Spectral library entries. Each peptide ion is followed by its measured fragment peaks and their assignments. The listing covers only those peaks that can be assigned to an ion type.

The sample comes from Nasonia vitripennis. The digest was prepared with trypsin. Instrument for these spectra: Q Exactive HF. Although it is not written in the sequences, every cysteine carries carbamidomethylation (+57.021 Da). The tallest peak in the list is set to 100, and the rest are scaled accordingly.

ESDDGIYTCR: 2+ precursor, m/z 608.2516
84.044 10 imm E-H2O
86.097 48 imm L/I
88.039 12 imm D
102.055 20 a_1
136.075 30 imm Y
157.108 3 y_1-H2O
175.119 23 y_1
189.085 13 a_2
199.070 8 b_2-H2O
217.081 3 b_2
288.078 13 internal DDG
314.094 9 b_3-H2O
335.146 10 y_2
429.119 9 b_4-H2O
436.196 35 y_3
486.144 23 b_5-H2O
582.230 4 y_4-NH3
599.250 100 y_4
712.332 14 y_5
769.364 30 y_6
884.378 15 y_7
999.404 13 y_8
Confidence: 99%

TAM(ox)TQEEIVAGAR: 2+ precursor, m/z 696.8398
101.071 12 imm Q
102.055 23 imm E
145.097 28 a_2
173.092 22 b_2
175.119 74 y_1
228.134 8 internal VAG
256.130 8 b_3-CH4SO
303.176 31 y_3
320.127 28 b_3
374.216 50 y_4
377.149 12 internal M(ox)TQ
403.159 8 b_4-H2O
473.282 54 y_5
586.365 49 y_6
601.792 27 y_11-H2O 2+
610.799 25 y_11 2+
646.316 10 y_12 2+
715.410 51 y_7
844.454 99 y_8
955.485 14 y_9-NH3
972.508 59 y_9
1055.539 13 y_10-H2O
1073.554 100 y_10
Confidence: 99%

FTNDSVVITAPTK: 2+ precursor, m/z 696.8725
120.081 100 imm F
129.102 84 y_1-H2O
130.086 18 y_1-NH3
147.113 35 y_1
171.113 13 internal PT-CO
185.165 33 internal VI-CO
187.107 4 internal SV
199.108 11 internal PT
202.083 5 internal ND-CO
213.160 19 internal VI
216.098 13 internal TN
221.128 69 a_2
230.077 14 internal ND
230.149 4 y_2-H2O
231.113 11 b_2-H2O
248.160 12 y_2
249.123 44 b_2
299.099 11 internal NDS-H2O
317.109 6 internal NDS
327.203 5 y_3-H2O
331.124 13 internal TND
345.160 4 b_3-H2O
345.212 86 y_3
416.248 33 y_4
478.190 11 b_4
517.298 47 y_5
630.382 46 y_6
646.284 4 b_6-H2O
688.365 9 p-NH3 2+
729.453 66 y_7
828.520 20 y_8
915.554 34 y_9
1030.582 28 y_10
1127.597 4 y_11-NH3
1144.623 45 y_11
1245.653 15 y_12
Confidence: 99%

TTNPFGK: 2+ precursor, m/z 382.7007
70.066 22 imm P
74.061 96 a_1
84.081 22 imm K-NH3
87.056 29 imm N
120.081 46 imm F
129.102 28 y_1-H2O
130.086 78 y_1-NH3
147.113 17 y_1
175.107 83 a_2
185.092 29 b_2-H2O
186.124 9 y_2-H2O
198.087 3 internal TN-H2O
203.102 57 b_2
204.134 51 y_2
212.103 10 internal NP
216.097 11 internal TN
217.133 11 internal PF-CO
245.129 8 internal PF
299.133 3 b_3-H2O
302.149 11 internal PFG
351.204 23 y_3
359.170 16 internal NPF
430.245 4 y_4-H2O
448.255 100 y_4
545.271 14 y_5-NH3
562.296 54 y_5
663.339 13 y_6
Confidence: 99%

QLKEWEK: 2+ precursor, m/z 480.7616
84.045 17 imm E-H2O
84.081 43 imm K-NH3
86.097 66 imm L/I
101.071 15 a_1
101.108 3 imm K
102.055 14 imm E
129.102 100 y_1-H2O
130.086 25 y_1-NH3
147.112 47 y_1
159.091 2 imm W
214.154 9 a_2
224.140 8 b_2-H2O
242.150 3 b_2
258.145 10 y_2-H2O
276.156 9 y_2
407.709 2 b_6 2+
462.235 17 y_3
471.757 56 p-H2O 2+
472.245 93 p-NH3 2+
573.261 4 y_4-H2O
591.278 9 y_4
668.341 3 b_5-NH3
719.372 16 y_5
Confidence: 99%

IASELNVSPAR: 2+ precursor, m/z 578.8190
84.045 13 imm E-H2O
86.097 100 imm L/I
87.056 4 imm N
102.055 12 imm E
157.133 43 a_2
159.076 6 internal AS
175.119 14 y_1
185.092 3 internal SP
185.128 47 b_2
189.086 9 internal SE-CO
199.072 5 internal SE-H2O
200.139 4 internal LN-CO
217.082 18 internal SE
228.134 16 internal LN
244.165 6 a_3
254.148 5 b_3-H2O
270.108 5 internal ASE-H2O
272.161 9 b_3
288.118 6 internal ASE
312.154 4 internal SEL-H2O
330.165 7 internal SEL
343.208 18 y_3
355.197 3 internal VSPA
373.208 4 a_4
383.194 9 b_4-H2O
401.202 12 b_4
413.211 3 y_4-NH3
430.240 50 y_4
477.752 3 y_9-H2O 2+
529.308 25 y_5
569.810 3 p-H2O 2+
570.314 4 p-H2O 2+ iso1
643.351 53 y_6
756.435 34 y_7
796.418 3 b_8-H2O
885.478 11 y_8
955.489 3 y_9-NH3
972.508 52 y_9
1043.544 19 y_10
Confidence: 99%